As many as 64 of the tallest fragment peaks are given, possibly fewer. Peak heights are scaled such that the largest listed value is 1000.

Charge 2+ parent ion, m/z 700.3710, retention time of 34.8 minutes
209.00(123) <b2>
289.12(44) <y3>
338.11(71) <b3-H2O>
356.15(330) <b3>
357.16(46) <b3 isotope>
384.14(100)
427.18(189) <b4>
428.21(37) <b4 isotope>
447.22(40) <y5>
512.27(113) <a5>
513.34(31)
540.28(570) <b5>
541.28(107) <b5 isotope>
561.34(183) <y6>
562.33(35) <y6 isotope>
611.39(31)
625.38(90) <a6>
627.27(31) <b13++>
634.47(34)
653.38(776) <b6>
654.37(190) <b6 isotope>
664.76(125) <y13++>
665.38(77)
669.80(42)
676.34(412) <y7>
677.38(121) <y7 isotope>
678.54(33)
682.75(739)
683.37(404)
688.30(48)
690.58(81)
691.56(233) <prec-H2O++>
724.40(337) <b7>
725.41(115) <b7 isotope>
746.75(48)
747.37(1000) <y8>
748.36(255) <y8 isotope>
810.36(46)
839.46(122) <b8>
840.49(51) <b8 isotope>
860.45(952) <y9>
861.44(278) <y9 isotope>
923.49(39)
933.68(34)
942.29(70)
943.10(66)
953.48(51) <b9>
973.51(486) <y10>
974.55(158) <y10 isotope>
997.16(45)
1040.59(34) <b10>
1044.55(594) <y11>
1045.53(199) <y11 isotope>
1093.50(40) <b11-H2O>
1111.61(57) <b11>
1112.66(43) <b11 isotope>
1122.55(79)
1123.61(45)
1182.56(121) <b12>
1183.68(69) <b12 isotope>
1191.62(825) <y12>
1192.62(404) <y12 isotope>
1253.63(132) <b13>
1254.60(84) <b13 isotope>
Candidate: AHFALLADNSAAAK
Estimated confidence: confident, 99%
Alternative assignments: none close
Formula: C62H98N18O19
Calculated mass: 1398.7256 Da
Mass error: +1.3 ppm
Share of listed intensity explained: 83%
Bonds covered: 13 of 13
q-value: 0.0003
Neutral mass: 1398.727 Da
Stretches of unproven order: none

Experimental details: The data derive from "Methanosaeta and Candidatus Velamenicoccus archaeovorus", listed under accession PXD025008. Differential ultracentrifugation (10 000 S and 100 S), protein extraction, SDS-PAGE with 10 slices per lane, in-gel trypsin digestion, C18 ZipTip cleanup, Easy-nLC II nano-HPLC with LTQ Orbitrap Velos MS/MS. Proteolysis was carried out with trypsin. How were the spectra acquired? On LTQ Orbitrap Velos, using CID. Fragments were measured at unit resolution, so match them within 0.5 m/z.